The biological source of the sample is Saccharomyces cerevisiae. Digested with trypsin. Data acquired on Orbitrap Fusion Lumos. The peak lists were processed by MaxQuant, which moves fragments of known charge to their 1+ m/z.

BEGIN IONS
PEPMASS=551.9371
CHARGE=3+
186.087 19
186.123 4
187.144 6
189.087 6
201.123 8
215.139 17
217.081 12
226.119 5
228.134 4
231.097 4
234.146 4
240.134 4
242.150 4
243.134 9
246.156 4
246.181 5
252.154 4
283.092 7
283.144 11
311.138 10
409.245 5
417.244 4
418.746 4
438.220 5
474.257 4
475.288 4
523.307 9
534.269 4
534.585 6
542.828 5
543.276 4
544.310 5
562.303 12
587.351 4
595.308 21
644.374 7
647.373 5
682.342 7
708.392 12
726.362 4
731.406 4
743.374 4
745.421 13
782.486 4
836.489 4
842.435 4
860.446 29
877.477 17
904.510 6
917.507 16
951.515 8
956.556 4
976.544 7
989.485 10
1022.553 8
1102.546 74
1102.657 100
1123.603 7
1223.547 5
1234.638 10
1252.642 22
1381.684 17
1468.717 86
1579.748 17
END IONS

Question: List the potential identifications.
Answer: GQSEETADKIGEYVK
ID confidence: 99%
Could also be: none

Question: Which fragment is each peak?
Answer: 186.087 [b2], 246.181 [y2], 409.245 [y3], 418.746 [y7++], 562.303 [y10++], 595.308 [y5], 682.342 [y12-H2O++], 708.392 [y6], 836.489 [y7], 951.515 [y8], 1022.553 [y9], 1123.603 [y10], 1234.638 [y11-H2O], 1252.642 [y11], 1381.684 [y12], 1468.717 [y13], 1579.748 [y14-NH3]